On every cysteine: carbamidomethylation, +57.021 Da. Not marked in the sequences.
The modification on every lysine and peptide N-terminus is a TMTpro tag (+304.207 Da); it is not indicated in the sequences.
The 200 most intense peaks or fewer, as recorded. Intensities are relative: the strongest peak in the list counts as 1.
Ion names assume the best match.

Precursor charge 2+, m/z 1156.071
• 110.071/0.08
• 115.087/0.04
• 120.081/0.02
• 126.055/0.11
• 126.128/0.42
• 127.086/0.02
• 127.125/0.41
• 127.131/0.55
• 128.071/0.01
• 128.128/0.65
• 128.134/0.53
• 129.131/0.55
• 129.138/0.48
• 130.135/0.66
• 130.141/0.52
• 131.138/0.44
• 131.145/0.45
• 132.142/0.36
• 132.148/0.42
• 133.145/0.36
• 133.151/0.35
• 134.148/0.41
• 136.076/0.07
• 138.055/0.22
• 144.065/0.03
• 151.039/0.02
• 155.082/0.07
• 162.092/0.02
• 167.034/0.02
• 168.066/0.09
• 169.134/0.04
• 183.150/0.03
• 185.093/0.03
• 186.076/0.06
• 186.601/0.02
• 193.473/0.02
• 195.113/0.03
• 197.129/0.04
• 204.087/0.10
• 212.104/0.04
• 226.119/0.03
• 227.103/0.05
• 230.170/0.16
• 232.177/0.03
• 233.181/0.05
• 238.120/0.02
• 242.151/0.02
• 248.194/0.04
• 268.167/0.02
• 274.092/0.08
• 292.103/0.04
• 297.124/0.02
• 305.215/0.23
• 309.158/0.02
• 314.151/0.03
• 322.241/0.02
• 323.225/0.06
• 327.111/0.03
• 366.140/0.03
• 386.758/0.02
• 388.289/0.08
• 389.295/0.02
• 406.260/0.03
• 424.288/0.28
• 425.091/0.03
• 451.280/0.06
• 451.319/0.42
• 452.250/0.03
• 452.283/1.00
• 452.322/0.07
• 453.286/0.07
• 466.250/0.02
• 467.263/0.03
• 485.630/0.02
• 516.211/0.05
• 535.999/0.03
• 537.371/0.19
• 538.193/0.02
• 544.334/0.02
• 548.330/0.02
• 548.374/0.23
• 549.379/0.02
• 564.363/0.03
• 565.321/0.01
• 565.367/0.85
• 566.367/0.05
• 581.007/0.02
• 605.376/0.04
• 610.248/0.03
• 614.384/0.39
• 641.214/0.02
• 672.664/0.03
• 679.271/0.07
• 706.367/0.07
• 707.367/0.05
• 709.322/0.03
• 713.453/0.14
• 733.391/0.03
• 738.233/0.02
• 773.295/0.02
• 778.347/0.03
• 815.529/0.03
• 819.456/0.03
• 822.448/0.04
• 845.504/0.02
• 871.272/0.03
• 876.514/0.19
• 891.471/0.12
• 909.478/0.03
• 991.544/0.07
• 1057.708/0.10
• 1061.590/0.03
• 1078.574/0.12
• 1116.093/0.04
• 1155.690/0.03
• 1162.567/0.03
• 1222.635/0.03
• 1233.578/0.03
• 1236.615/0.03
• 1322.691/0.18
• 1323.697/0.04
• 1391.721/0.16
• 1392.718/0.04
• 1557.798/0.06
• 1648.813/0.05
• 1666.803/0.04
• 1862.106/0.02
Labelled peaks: 451.32 is y1 | 614.38 is y2 | 713.45 is y3 | 876.51 is y4 | 991.54 is y5 | 1078.57 is y6 | 1322.69 is y8 | 452.28 is b1 | 565.37 is b2 | 822.45 is b4 | 1233.58 is b7 | 1391.72 is y9-H3PO4 | 1648.81 is y11-H3PO4 | 891.47 is b5-H3PO4 | 1222.64 is b8-H3PO4 | 424.29 is a1 | 537.37 is a2 | 425.09 is PCS[+79.9663] internal | 610.25 is PFSDY internal | 709.32 is PFSDYV internal | 120.08 is imm(F) | 136.08 is imm(Y) | 305.22 is tag ion | 126.13 is reporter | 127.13 is reporter | 127.13 is reporter | 128.13 is reporter | 128.13 is reporter | 129.13 is reporter | 129.14 is reporter | 130.14 is reporter | 130.14 is reporter | 131.14 is reporter | 131.15 is reporter | 132.14 is reporter | 132.15 is reporter | 133.15 is reporter | 133.15 is reporter | 134.15 is reporter | 452.32 is y1 M+1 | 453.29 is b1 M+1 | 566.37 is b2 M+1 | 1323.70 is y8 M+1 | 1392.72 is y9-H3PO4 M+1
Ranked matches:
1. FIPCS[+79.9663]PFSDYVYK (0.99)
Theoretical neutral mass: 2310.1293 Da
Bonds covered: 10 of 12
Precursor neutral mass: 2310.127 Da
Residues whose order the peaks leave open: P3-C4, P6-F7

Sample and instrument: The sample was taken from Homo sapiens. Sample details: strain: HEC-50B; material: cells; time: 12 days culture; extract: phosphopeptides (Fe-NTA enrichment); mixed conditions: wild type and MAPK14 knockout, 2D monolayer and 3D spheroid; fraction: 4. Proteins were cut into peptides with trypsin. These are HCD spectra acquired on Orbitrap Exploris 480.